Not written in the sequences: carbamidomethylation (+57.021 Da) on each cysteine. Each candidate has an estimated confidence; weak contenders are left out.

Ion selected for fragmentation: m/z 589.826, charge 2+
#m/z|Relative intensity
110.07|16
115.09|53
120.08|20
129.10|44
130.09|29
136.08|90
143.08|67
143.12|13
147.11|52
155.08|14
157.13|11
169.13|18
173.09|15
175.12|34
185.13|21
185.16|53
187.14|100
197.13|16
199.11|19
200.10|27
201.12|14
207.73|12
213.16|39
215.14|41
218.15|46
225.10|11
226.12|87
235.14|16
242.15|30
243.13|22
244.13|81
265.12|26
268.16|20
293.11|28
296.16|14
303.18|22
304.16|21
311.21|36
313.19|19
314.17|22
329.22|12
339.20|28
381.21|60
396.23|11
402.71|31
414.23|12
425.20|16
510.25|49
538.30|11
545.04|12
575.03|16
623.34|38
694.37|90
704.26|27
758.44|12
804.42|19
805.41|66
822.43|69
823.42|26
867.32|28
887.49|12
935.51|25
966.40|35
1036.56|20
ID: AATLQAIEYAK
Certainty: 99%
Other possibilities: none found
Mods: none
Intensity explained: 73%
Precursor neutral mass: 1177.637 Da
Peak assignments: 187.14 -> int TL-CO; 694.37 -> y6+; 136.08 -> imm Y; 226.12 -> b3-H2O+; 244.13 -> b3+; 822.43 -> y7+; 143.08 -> b2+; 805.41 -> y7-NH3+; 381.21 -> y3+; 115.09 -> a2+; 147.11 -> y1+; 510.25 -> y4+; 218.15 -> y2+; 129.10 -> y1-H2O+; 215.14 -> int TL; 623.34 -> y5+; 402.71 -> y7-H2O++; 242.15 -> int LQ; 130.09 -> y1-NH3+; 339.20 -> b4-H2O+; 293.11 -> int EY; 200.10 -> int QA; 265.12 -> int EY-CO; 935.51 -> y8+; 314.17 -> int AIE; 243.13 -> int IE; 185.13 -> int AI; 1036.56 -> y9+; 313.19 -> int LQA; 804.42 -> y7-H2O+; 197.13 -> int TL-H2O; 173.09 -> int AT; 201.12 -> y2-NH3+; 296.16 -> int AIE-H2O; 155.08 -> int AT-H2O; 414.23 -> int ATLQ; 538.30 -> b6-H2O+; 157.13 -> int AI-CO

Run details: The sample was digested using trypsin. The peptide ions were fragmented by HCD; the mass spectrometer was Q Exactive.